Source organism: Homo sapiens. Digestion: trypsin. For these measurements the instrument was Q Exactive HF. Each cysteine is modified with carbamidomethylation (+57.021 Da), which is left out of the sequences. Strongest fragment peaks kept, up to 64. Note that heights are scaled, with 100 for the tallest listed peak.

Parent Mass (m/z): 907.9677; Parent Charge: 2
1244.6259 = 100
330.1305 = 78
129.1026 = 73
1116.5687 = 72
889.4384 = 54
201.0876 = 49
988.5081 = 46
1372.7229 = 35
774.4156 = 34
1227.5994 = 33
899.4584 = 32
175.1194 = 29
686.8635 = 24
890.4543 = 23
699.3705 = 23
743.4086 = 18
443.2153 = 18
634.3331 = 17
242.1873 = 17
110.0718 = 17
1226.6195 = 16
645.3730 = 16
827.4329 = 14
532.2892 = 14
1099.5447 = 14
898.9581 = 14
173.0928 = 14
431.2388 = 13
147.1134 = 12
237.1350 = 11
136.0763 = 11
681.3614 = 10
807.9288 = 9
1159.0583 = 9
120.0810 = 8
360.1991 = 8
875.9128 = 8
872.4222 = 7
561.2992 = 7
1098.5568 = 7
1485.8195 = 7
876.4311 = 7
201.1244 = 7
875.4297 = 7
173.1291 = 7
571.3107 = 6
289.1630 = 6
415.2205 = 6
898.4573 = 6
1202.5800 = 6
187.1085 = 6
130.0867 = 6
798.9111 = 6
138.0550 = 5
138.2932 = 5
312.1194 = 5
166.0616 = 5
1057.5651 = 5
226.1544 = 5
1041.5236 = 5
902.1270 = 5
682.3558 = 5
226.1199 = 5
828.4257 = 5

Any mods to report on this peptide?
No modification to report.

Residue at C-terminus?
Arginine, symbol R.

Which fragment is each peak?
y1 175.1194 | y2 289.1630 | y3 360.1991 | y4 431.2388 | y5 532.2892 | y6 645.3730 | y7 774.4156 | y8 889.4384 | y9 988.5081 | y10 1116.5687 | y11 1244.6259 | y12 1372.7229 | y12 2+ 686.8635 | y13 1485.8195 | y13 2+ 743.4086 | y14 2+ 807.9288 | b2 201.0876 | b3 330.1305 | b4 443.2153 | b5 571.3107 | b6 699.3705 | b7 827.4329 | b9 1041.5236 | y8-NH3 872.4222 | y10-H2O 1098.5568 | y10-NH3 1099.5447 | y11-H2O 1226.6195 | y11-NH3 1227.5994 | b3-H2O 312.1194 | b6-H2O 681.3614 | a2 173.0928 | a4 415.2205 | precursor-H2O 2+ 898.9581 | precursor-NH3 2+ 899.4584 | internal LK 242.1873

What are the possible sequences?
- AEELKQQVDELTAANR, 99%

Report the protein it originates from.
Isoform 3 of Dystonin (DST, Q03001-3), residues 1361 to 1376.

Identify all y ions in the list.
y1, y2, y3, y4, y5, y6, y7, y8, y9, y10, y11, y12, y13 and y14.

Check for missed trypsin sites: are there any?
No cut occurred after K5, so the count is 1.

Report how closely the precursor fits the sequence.
Calculation gives m/z 907.9658, hence an error of +2.1 ppm.